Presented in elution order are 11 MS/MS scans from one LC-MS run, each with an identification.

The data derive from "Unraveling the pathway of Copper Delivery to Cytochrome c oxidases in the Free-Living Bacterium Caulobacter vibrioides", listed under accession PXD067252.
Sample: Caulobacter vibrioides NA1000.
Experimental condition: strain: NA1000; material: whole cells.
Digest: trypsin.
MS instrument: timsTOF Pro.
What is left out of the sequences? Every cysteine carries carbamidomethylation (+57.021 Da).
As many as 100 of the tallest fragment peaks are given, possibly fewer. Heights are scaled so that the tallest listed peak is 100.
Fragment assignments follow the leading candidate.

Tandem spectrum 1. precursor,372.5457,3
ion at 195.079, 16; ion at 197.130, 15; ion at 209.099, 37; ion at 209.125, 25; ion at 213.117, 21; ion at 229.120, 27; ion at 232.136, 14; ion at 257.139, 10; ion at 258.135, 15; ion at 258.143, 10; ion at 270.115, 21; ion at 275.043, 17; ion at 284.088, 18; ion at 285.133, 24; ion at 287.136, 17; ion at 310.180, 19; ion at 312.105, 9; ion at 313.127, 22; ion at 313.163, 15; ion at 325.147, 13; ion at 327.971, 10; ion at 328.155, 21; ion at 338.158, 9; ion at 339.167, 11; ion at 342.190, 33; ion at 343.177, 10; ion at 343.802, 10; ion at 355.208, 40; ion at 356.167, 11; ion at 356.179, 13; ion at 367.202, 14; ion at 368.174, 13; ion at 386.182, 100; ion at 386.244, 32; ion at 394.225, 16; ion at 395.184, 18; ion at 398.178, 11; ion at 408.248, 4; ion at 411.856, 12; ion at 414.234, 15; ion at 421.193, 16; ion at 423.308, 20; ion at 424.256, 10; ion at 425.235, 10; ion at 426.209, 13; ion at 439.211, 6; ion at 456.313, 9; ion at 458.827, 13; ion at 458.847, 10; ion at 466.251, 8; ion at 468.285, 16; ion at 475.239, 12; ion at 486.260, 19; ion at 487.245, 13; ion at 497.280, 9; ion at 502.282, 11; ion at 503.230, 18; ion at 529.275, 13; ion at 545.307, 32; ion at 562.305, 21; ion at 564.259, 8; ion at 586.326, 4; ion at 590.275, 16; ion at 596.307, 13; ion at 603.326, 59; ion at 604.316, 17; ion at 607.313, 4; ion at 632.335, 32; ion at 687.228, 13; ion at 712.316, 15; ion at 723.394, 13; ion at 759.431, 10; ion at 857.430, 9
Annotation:
- y3, 355.208
- y4, 502.282
- y5, 603.326
- b4, 414.234
- y8-NH3, 857.430
Match: KLDGVTFHAK - probable, 90%
Matched intensity: 11% | Protein match: Glycine--tRNA ligase beta subunit (glyS, A0A0H3C804) | Order not fixed by the main ion series: K1-G4, H8-K10

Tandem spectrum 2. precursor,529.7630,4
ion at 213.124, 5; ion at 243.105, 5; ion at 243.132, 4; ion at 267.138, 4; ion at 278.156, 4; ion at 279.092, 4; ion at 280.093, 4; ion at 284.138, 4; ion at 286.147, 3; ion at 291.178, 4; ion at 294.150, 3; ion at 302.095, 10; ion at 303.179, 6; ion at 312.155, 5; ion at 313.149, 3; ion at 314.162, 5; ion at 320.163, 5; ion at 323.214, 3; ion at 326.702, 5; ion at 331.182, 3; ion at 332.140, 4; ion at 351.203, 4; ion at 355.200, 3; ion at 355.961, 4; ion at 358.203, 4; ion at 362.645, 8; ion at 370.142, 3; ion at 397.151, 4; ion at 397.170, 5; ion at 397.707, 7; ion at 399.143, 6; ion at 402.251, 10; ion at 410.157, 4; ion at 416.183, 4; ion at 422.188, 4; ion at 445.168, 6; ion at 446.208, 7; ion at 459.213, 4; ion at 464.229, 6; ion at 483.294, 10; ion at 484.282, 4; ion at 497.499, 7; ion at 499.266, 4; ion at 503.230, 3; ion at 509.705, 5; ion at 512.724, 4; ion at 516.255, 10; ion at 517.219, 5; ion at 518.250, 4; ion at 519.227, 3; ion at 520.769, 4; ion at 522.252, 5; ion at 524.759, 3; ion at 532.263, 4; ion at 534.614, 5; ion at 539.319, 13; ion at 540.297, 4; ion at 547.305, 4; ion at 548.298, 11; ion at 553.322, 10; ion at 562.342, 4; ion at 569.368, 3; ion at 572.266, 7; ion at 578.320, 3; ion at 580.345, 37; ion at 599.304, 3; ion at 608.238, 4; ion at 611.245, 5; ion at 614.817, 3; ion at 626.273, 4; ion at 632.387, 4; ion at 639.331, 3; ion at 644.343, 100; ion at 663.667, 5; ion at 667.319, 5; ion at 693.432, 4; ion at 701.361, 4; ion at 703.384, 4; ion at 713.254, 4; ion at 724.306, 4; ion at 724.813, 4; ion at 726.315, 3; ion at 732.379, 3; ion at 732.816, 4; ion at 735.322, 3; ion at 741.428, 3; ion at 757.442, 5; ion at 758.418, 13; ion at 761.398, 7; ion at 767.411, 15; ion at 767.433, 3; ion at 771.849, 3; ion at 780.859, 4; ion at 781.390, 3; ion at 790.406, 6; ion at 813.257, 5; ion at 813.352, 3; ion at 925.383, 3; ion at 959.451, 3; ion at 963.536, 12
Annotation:
- y3, 303.179
- y4, 402.251
- y6++, 326.702
- y7, 767.411
- y9, 963.536
- y18++++, 497.499
- b13++, 732.816
- b15+++, 572.266
- y3-NH3, 286.147
- y14-NH3++, 790.406
- b13-NH3++, 724.306
- b14-NH3++, 780.859
- b13-NH3++ iso1, 724.813
Match: ESSDTERHPNPVDLHVGAR - probable, 90%
Matched intensity: 14% | Protein match: HTH transcriptional regulator (hipB, A0A0H3C2L6) | Order not fixed by the main ion series: S2-N10, P11-V12, L14-H15, G17-R19

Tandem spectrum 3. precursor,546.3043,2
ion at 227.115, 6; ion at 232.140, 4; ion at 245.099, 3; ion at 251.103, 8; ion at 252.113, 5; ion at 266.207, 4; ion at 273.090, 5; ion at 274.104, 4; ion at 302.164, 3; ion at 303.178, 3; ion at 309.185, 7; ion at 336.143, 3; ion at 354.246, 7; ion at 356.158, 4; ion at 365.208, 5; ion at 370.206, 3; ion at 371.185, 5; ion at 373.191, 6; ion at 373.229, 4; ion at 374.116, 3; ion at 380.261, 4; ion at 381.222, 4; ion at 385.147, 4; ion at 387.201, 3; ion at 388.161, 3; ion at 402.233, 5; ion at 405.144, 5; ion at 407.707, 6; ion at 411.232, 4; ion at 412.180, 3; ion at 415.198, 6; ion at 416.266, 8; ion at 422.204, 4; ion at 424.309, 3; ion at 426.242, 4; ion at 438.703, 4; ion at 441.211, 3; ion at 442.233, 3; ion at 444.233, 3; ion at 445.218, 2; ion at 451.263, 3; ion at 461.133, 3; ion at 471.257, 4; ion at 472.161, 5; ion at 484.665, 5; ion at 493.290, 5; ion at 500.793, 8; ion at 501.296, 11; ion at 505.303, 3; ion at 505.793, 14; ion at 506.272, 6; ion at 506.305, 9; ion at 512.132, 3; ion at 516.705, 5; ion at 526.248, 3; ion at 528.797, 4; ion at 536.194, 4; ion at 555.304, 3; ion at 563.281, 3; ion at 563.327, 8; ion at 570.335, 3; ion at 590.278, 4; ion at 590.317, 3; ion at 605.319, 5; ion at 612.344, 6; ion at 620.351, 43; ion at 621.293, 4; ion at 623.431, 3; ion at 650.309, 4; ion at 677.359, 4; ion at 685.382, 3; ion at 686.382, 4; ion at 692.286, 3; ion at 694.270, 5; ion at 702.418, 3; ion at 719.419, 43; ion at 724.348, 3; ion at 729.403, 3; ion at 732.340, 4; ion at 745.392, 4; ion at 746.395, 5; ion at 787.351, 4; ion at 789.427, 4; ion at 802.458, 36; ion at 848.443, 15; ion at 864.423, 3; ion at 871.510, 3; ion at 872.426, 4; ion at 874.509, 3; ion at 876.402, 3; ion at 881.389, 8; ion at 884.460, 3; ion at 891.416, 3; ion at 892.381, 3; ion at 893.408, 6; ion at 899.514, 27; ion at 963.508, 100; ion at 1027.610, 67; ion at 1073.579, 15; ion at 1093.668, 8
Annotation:
- y2, 232.140
- y3, 303.178
- y4, 416.266
- y5, 563.327
- y6, 620.351
- y7, 719.419
- y9, 963.508
- b3, 373.191
- b7, 789.427
- y6-NH3++, 302.164
- y8-CH4SO, 802.458
- y9-CH4SO, 899.514
Match: KPM(+15.99)VGFIAGR - secure, 99%
Matched intensity: 38% | Protein match: Succinate--CoA ligase [ADP-forming] subunit alpha (sucD, A0A0H3C3C4) | Order not fixed by the main ion series: P2-M3, G9-R10

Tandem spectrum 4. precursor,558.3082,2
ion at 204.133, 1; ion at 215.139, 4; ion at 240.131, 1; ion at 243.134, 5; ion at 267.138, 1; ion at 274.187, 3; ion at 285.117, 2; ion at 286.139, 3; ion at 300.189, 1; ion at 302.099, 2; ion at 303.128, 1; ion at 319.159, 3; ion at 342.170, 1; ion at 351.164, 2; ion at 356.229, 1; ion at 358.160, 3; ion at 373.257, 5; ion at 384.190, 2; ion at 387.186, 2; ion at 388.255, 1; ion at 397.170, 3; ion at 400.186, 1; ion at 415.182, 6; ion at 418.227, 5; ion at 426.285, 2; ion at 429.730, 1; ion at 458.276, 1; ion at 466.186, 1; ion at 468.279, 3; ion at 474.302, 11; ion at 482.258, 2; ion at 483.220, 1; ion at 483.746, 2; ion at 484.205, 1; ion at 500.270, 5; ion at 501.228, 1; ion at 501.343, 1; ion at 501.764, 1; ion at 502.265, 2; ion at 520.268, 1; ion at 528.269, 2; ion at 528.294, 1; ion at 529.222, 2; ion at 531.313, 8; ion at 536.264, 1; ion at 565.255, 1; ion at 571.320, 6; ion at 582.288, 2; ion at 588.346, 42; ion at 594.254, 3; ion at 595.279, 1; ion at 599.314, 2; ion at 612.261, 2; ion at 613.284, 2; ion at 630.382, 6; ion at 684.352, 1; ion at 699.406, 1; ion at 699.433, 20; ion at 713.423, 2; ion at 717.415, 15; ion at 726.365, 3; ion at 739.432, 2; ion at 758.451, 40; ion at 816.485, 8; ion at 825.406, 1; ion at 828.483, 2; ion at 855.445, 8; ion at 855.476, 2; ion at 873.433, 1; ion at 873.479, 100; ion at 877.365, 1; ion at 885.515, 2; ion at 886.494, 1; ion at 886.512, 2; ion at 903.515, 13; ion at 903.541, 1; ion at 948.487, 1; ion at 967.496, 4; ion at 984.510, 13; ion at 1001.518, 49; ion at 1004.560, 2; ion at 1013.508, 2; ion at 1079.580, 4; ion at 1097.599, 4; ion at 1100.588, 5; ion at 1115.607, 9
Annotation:
- y2, 274.187
- y3, 373.257
- y4, 474.302
- y5, 588.346
- y7, 758.451
- y8, 873.479
- y9++, 501.764
- b2, 243.134
- b3, 358.160
- b4, 415.182
- b5, 528.269
- y3-NH3, 356.229
- y5-NH3, 571.320
- y9-H2O, 984.510
- b4-H2O, 397.170
- b8-NH3, 825.406
- a2, 215.139
- a4, 387.186
- a5, 500.270
- parent, 1115.607
- int(DGL), 286.139
- int(TVV), 300.189
- int(EDG), 302.099
- int(DGLN), 400.186
- y9++ iso1, 502.265
Match: IEDGLNTVVR - secure, 99%
Matched intensity: 55% | Protein match: Oligoendopeptidase F (CCNA_03422, A0A0H3CEW3) | Order not fixed by the main ion series: V9-R10

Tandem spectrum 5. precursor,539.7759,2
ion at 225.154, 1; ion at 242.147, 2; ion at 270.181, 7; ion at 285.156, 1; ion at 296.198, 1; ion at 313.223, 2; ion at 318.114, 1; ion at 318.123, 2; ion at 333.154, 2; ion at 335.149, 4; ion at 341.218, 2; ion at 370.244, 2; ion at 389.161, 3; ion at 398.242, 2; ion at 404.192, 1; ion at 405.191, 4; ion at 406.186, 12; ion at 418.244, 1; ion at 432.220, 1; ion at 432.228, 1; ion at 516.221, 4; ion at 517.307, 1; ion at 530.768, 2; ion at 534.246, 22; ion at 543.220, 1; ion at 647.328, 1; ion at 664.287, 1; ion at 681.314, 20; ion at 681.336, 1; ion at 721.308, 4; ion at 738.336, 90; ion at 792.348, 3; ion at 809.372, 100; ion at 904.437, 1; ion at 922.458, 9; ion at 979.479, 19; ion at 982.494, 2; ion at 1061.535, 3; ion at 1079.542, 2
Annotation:
- y2, 335.149
- y3, 406.186
- y4, 534.246
- y5, 681.314
- y6, 738.336
- y7, 809.372
- y7++, 405.191
- y8, 922.458
- y9, 979.479
- b3, 270.181
- b4, 341.218
- b5, 398.242
- b9, 904.437
- y2-NH3, 318.123
- y3-NH3, 389.161
- y5-NH3, 664.287
- y6-NH3, 721.308
- y7-NH3, 792.348
- a4, 313.223
- a5, 370.244
- parent-H2O++, 530.768
- int(GFQ), 333.154
- int(AGFQ), 404.192
Match: VGIAGFQACR - secure, 99%
Matched intensity: 92% | Protein match: 3-oxoacyl-[acyl-carrier-protein] synthase 2 (CCNA_01750, A0A0H3CA77) | Order not fixed by the main ion series: none

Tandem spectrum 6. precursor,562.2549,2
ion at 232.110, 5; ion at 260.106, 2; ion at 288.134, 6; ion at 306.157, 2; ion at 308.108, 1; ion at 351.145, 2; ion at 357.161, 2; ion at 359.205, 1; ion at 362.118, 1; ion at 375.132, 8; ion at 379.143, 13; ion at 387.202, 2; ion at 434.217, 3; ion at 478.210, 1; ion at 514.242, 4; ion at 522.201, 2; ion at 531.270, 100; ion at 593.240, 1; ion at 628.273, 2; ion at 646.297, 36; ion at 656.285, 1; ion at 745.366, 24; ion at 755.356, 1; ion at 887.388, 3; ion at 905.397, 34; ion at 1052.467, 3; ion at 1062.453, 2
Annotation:
- y2, 306.157
- y4, 434.217
- y5, 531.270
- y6, 646.297
- y7, 745.366
- y8, 905.397
- y9, 1052.467
- b3, 379.143
- b4, 478.210
- b5, 593.240
- y5-NH3, 514.242
- y8-H2O, 887.388
- a3, 351.145
- int(CV-CO), 232.110
- int(CV), 260.106
- int(FC), 308.108
- int(PGAM), 357.161
- int(CVD), 375.132
- int(FCVD), 522.201
Match: AFCVDPGAMR - secure, 99%
Matched intensity: 94% | Protein match: Short chain dehydrogenase (CCNA_01728, A0A0H3C836) | Order not fixed by the main ion series: G7-A8, M9-R10

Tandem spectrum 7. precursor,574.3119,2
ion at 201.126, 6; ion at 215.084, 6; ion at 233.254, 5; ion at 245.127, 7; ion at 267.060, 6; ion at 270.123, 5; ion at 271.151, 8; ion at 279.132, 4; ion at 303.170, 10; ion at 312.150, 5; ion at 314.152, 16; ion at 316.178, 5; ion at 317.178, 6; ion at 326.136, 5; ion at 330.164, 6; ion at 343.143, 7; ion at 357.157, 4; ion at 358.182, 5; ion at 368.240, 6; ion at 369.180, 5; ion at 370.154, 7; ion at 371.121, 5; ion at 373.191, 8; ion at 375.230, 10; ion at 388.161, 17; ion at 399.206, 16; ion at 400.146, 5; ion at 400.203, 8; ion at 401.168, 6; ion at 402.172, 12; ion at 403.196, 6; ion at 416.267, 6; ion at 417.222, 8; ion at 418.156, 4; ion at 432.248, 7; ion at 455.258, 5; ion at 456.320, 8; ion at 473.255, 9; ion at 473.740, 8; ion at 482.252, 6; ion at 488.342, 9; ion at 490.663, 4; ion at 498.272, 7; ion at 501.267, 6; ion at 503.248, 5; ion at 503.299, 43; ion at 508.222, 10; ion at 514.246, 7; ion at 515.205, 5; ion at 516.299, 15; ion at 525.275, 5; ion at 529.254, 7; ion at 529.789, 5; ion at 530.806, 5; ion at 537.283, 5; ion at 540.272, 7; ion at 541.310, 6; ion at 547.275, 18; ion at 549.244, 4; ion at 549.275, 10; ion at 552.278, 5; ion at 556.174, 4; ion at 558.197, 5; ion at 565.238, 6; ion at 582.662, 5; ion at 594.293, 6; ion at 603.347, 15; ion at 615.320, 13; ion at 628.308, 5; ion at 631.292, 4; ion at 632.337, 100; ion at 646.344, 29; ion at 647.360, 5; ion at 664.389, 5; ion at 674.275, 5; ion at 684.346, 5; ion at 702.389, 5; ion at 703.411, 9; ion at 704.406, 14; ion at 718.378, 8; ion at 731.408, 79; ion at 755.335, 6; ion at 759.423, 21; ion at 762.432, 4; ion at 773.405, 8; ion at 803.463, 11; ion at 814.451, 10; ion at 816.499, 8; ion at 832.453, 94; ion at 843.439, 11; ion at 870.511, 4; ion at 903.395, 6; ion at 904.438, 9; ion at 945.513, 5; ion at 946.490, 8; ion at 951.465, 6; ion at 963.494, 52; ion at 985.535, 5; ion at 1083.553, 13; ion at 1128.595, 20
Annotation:
- y4, 416.267
- y5, 503.299
- y6, 632.337
- y7, 731.408
- y8, 832.453
- y9, 963.494
- y9++, 482.252
- b4, 417.222
- y6-NH3, 615.320
- y8-H2O, 814.451
- y9-NH3++, 473.740
- y10-H2O++, 529.789
- b4-H2O, 399.206
- b5-H2O, 498.272
- int(TV), 201.126
Match: ALMTVESLGAR - secure, 99%
Matched intensity: 41% | Protein match: Xanthine dehydrogenase small subunit (CCNA_02702, A0A0H3CB95) | Order not fixed by the main ion series: A1-L2, L8-R11

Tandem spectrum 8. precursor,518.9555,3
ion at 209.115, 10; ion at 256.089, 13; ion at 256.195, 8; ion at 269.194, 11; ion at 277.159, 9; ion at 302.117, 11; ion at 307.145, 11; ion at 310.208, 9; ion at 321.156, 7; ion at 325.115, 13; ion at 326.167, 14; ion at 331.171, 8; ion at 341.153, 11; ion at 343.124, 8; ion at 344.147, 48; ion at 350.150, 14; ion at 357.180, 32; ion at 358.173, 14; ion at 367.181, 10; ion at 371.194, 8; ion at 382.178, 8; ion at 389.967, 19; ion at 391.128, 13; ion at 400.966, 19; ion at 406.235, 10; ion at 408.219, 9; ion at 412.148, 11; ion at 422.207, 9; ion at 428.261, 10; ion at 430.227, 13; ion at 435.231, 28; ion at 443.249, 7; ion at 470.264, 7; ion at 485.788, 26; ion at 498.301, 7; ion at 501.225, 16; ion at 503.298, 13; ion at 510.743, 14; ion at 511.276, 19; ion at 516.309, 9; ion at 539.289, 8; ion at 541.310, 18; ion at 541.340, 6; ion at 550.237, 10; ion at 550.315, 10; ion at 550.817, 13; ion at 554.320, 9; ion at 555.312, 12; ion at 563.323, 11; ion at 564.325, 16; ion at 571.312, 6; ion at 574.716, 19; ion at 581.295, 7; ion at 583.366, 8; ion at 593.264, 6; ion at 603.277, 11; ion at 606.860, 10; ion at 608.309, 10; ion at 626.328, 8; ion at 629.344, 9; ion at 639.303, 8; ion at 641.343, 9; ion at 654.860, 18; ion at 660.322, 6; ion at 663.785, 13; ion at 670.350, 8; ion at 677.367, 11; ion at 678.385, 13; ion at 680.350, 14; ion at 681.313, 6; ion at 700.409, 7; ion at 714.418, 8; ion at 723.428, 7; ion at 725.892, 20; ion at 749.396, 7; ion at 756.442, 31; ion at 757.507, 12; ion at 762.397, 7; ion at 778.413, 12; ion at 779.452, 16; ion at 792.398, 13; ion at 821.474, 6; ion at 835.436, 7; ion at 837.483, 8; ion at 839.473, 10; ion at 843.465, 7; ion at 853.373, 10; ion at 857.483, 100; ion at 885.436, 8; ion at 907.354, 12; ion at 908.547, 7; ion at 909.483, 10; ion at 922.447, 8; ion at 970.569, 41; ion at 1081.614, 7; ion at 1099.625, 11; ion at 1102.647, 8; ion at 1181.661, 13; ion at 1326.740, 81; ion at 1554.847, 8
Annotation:
- y4, 430.227
- y7, 756.442
- y8, 857.483
- y9, 970.569
- y9++, 485.788
- y12, 1326.740
- b3, 344.147
- b10++, 563.323
- y8-H2O, 839.473
- y10-NH3, 1081.614
- y10-NH3++, 541.310
- y12-H2O++, 654.860
- b6-H2O, 680.350
- b10-H2O++, 554.320
- parent, 1554.847
- int(DIQ), 357.180
- int(TGLR), 428.261
- int(IDIQ), 470.264
Match: DIDIQITGLRPGEK - probable, 90%
Matched intensity: 36% | Protein match: UDP-N-acetylglucosamine 4,6-dehydratase/UDP-D-quinovosamine 4-dehydrogenase (CCNA_03316, A0A0H3CEK5) | Order not fixed by the main ion series: D1-I2, I4-Q5, G8-R10, P11-K14

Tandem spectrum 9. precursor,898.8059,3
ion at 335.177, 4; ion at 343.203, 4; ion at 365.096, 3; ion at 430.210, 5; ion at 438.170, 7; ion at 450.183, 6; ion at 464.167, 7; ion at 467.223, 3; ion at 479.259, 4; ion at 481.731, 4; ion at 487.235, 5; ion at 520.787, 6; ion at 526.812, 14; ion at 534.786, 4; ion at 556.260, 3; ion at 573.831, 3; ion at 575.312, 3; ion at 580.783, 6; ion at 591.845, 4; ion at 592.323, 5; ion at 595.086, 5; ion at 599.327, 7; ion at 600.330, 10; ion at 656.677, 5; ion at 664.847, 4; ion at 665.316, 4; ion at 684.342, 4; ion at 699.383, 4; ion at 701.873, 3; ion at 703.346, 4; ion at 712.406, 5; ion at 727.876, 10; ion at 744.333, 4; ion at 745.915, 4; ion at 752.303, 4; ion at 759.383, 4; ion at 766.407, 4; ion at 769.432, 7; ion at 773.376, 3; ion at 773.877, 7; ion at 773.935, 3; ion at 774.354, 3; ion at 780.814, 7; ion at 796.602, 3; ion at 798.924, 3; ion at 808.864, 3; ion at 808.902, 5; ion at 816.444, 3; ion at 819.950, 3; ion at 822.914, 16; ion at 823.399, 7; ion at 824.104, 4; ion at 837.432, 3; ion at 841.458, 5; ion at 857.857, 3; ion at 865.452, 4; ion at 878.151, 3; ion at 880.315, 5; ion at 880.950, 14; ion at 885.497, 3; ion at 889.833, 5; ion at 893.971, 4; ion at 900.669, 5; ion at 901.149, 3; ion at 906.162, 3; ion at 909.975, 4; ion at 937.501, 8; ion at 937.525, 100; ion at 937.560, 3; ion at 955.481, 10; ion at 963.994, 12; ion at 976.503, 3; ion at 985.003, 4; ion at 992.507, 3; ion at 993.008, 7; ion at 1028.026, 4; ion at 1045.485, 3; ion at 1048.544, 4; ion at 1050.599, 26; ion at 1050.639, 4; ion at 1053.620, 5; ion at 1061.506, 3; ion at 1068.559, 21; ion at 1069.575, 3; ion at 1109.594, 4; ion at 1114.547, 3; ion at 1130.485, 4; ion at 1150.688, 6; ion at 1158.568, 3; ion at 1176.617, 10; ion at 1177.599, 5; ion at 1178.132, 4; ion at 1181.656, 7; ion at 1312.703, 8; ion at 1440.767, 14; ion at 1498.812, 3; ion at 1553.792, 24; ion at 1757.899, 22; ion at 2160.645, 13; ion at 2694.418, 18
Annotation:
- y3, 343.203
- y6, 599.327
- y7, 712.406
- y8, 769.432
- y10, 937.525
- y11, 1050.599
- b10, 955.481
- b11, 1068.559
- b11++, 534.786
- b12, 1181.656
- b13++, 664.847
- b15++, 773.376
- b16++, 822.914
- b17, 1757.899
- b21++, 1048.544
- b24++, 1176.617
- b14-H2O++, 684.342
- parent, 2694.418
- int(M(+15.99)GC), 365.096
- int(GCVL), 430.210
Match: AGVAGDKVEQIIM(+15.99)GCVLPAGLGQAPAR - probable, 90%
Matched intensity: 40% | Protein match: Acetyl-CoA acetyltransferase (CCNA_00938, A0A0H3C4Z7) | Order not fixed by the main ion series: A1-Q10, G14-C15, P18-A19, G22-A24, P25-R27

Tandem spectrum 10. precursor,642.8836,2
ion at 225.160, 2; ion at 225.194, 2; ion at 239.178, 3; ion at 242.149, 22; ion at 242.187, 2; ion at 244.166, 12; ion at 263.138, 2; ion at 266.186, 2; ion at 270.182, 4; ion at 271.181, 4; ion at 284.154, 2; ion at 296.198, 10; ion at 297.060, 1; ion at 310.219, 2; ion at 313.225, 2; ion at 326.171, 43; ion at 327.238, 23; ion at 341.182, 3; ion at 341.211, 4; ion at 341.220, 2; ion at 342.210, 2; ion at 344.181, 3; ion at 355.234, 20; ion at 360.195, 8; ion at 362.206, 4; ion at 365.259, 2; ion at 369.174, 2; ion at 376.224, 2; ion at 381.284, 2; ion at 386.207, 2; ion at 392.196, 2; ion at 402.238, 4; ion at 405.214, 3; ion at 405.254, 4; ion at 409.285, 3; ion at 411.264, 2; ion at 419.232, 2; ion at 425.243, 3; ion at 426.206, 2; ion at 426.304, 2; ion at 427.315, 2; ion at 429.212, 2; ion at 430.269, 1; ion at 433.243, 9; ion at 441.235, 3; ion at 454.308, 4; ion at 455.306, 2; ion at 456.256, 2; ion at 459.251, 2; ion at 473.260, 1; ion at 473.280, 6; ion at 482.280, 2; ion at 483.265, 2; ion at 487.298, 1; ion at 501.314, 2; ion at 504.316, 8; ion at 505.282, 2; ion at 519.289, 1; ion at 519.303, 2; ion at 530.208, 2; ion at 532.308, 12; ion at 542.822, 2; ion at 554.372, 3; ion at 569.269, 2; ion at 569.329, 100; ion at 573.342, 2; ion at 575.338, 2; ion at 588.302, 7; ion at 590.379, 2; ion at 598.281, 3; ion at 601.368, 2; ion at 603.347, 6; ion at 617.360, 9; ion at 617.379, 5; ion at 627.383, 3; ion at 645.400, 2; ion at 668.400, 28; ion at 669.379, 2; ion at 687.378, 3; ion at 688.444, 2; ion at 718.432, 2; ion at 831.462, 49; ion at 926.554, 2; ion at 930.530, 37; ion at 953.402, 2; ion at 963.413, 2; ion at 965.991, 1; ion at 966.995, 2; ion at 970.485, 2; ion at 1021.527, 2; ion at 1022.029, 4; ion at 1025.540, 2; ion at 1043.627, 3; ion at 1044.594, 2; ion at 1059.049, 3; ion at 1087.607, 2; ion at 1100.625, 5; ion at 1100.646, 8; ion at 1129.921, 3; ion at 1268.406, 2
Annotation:
- y2, 244.166
- y5, 569.329
- y6, 668.400
- y7, 831.462
- y8, 930.530
- y9, 1043.627
- y10, 1100.625
- b3, 242.149
- b4, 355.234
- b5, 454.308
- b6, 617.360
- y3-H2O, 341.182
- a4, 327.238
- int(VY), 263.138
- int(GLV), 270.182
- int(PID), 326.171
- int(VYV), 362.206
- int(LVY), 376.224
- int(GLVY), 433.243
Match: ALGLVYVPIDPK - secure, 99%
Matched intensity: 63% | Protein match: Alpha2 macroglobulin domain-containing extracellular protein (CCNA_03686, A0A0H3CDR9) | Order not fixed by the main ion series: A1-L2, P8-D10, P11-K12

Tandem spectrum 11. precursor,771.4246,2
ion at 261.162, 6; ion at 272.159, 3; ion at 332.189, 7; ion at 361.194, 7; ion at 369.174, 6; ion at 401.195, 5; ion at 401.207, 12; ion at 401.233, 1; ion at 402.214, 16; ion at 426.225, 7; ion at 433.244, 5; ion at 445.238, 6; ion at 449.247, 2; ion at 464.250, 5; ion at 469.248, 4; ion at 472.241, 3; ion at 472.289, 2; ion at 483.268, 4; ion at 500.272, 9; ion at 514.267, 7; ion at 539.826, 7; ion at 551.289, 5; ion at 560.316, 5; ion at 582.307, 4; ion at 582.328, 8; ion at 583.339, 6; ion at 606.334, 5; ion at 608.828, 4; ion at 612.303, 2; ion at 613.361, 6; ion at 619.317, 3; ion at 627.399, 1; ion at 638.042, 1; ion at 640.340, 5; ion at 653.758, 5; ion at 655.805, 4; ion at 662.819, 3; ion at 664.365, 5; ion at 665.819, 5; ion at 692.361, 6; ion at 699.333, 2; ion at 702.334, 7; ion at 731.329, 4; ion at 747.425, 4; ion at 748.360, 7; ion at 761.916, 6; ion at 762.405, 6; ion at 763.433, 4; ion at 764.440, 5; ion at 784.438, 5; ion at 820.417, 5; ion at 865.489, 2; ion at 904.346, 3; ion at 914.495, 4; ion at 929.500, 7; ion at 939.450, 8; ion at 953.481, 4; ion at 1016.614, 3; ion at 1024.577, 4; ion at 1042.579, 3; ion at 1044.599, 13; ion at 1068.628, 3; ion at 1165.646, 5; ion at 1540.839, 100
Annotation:
- y4, 332.189
- y5, 469.248
- y6, 582.328
- y9, 929.500
- y10, 1042.579
- b3, 272.159
- b4, 401.207
- b5, 500.272
- b6, 613.361
- y7-NH3, 664.365
- y8-H2O, 764.440
- y9-CH4SO, 865.489
- y10-H2O, 1024.577
- parent-H2O++, 762.405
Match: SALEVIM(+15.99)TVLHAGGK - secure, 99%
Matched intensity: 19% | Protein match: DNA topoisomerase 4 subunit B (parE, O54479) | Order not fixed by the main ion series: S1-L3, M7-V9, A12-K15